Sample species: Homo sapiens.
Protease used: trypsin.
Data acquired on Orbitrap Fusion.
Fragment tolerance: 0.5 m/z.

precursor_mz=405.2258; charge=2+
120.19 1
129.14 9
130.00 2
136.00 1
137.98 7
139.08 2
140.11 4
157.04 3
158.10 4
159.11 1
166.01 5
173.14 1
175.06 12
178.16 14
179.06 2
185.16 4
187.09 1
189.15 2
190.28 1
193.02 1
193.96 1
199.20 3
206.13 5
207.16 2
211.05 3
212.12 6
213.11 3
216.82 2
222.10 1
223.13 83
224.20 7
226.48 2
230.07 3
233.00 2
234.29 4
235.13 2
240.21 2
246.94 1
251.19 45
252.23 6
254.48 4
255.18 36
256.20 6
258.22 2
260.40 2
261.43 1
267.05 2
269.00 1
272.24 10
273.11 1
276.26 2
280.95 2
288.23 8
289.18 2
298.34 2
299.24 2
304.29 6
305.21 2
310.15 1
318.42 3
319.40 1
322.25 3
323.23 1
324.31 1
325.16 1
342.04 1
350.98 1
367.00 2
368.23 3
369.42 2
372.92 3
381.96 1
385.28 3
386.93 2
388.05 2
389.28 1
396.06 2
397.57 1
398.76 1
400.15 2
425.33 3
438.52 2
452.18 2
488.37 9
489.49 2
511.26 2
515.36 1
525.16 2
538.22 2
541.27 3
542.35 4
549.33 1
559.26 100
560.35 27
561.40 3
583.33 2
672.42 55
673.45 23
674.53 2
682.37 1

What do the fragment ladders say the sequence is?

The precursor at m/z 405.2258, charge 2+, has a neutral mass of 808.437 Da.

y ladder, starting at 19.018 for water plus a proton, read from the C-terminus:
y1 175.06: +156.04 = R
y2 272.24: +97.18 = P
y3 385.28: +113.04 = L/I
y4 488.37: +103.09 = C
y5 559.26: +70.89 = A
y6 672.42: +113.16 = L/I
Subtracting the last y ion from MH+: 137.02 = H

b series (read from the N-terminus; start 1.007, a proton):
b2 251.19: +250.18 = a gap consistent with H + L/I, or S + Y
b3 322.25: +71.06 = A
b4 425.33: +103.08 = C
b5 538.22: +112.89 = L/I
(MH+ - H2O) less the final b ion: 253.21 = a gap consistent with P + R

The assignment is HLACLPR, and calculation gives its mass as 808.438 Da. The masses do not tell L from I, so that choice is not read from the ladders.

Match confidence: 99%
Explained peaks: 158.10 is y1-NH3+, 175.06 is y1+, 223.13 is a2+, 251.19 is b2+, 255.18 is y2-NH3+, 272.24 is y2+, 304.29 is b3-H2O+, 322.25 is b3+, 368.23 is y3-NH3+, 385.28 is y3+, 425.33 is b4+, 488.37 is y4+, 489.49 is y4+ isotope, 538.22 is b5+, 542.35 is y5-NH3+, 559.26 is y5+, 560.35 is y5+ isotope, 672.42 is y6+, 673.45 is y6+ isotope